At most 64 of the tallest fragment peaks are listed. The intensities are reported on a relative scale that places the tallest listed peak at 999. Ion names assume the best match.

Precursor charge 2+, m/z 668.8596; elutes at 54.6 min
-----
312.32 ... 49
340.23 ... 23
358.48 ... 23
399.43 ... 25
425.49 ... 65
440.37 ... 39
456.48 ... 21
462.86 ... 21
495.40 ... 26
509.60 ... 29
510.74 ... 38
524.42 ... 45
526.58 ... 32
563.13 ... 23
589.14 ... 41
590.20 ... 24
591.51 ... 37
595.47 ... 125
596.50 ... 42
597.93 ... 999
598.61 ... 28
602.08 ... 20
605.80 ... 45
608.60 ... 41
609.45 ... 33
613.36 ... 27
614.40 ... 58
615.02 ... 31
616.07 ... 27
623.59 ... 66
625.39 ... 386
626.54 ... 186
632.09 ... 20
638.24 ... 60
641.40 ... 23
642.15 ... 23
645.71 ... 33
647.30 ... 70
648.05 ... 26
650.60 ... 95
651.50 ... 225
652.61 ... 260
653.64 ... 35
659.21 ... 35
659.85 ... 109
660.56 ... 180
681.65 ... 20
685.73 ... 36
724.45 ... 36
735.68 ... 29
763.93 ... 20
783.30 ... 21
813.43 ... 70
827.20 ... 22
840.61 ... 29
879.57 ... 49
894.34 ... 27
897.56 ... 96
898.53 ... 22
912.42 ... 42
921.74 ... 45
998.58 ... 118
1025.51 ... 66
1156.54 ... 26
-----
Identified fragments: y2 at 312.32, y3 at 425.49, y4 at 524.42, y5 at 595.47, y6 at 652.61, y8 at 840.61, y9 at 897.56, y10 at 998.58, y12++ at 597.93, b5 at 440.37, b10 at 813.43, b11 at 912.42, b12 at 1025.51, b13 at 1156.54, b9-H2O at 724.45, precursor-H2O++ at 659.85, y5 13C at 596.50, y6 13C at 653.64, y9 13C at 898.53
Best match: AAPVTGGMGAVLMR(+6)
Chance of being right: 99%
Theoretical neutral mass: 1335.7098 Da | Explained intensity: 49% | Taxon: Mus musculus | Observed mass: 1335.705 Da | Order not fixed by the main ion series: P3-V4, G7-M8

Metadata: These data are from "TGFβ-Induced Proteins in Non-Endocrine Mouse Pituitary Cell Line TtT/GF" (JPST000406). Sample from Mus musculus. The sample: strain: TtT/GF; material: cultured cells; silac mix: vehicle (light) and TGFβ (heavy); fraction: fraction 24. Digestion: trypsin. The mass spectrometer was LTQ Orbitrap. Fragment masses are of low resolution, good to about 0.5 m/z.